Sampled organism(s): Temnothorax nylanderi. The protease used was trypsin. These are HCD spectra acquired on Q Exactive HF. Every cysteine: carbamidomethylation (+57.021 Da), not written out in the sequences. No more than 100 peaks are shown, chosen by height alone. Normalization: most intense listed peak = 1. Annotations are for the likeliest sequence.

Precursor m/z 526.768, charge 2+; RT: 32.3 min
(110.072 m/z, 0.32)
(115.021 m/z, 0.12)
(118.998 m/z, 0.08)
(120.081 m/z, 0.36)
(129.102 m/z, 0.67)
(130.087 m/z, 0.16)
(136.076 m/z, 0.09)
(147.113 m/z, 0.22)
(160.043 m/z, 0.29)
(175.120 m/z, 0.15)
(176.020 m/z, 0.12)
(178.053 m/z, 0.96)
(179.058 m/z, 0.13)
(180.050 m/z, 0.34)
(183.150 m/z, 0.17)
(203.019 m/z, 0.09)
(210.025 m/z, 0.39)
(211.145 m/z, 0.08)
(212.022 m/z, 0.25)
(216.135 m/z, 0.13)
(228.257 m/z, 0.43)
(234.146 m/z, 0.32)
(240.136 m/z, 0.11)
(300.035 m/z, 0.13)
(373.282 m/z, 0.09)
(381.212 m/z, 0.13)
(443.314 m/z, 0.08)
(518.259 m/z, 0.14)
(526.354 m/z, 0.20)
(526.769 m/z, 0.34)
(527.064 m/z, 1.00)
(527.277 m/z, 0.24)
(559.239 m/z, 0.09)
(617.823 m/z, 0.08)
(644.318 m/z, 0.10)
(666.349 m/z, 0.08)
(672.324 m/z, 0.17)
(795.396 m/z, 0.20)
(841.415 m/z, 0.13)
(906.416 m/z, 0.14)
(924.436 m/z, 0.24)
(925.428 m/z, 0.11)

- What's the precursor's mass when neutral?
  The neutral mass is 1051.521 Da, from (m/z − 1.00728) × 2.

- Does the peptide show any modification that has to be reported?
  None to report.

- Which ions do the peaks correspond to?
  * 147.113 = y1 +K
* 234.146 = y2 +S
* 381.212 = y3 +F
* 666.349 = y6 +GDI
* 795.396 = y7 +E
* 924.436 = y8 +E
* 559.239 = b5
* 672.324 = b6 +I
* 129.102 = y1-H2O
* 130.087 = y1-NH3
* 216.135 = y2-H2O
* 240.136 = b2-H2O
* 518.259 = precursor-NH3^2+
* 526.769 = precursor^2+
* 120.081 = immonium F

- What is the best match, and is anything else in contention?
  KEEGDIFSK
How sure: high

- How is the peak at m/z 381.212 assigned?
  m/z 381.212, ion y3, the last 3 residues (FSK), charge 1+.

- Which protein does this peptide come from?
  60S ribosomal protein L6 (LOC112454703, A0A6J1PRW4, Temnothorax curvispinosus), residues 223 to 231; the same sequence is also encoded elsewhere (other genes: 1).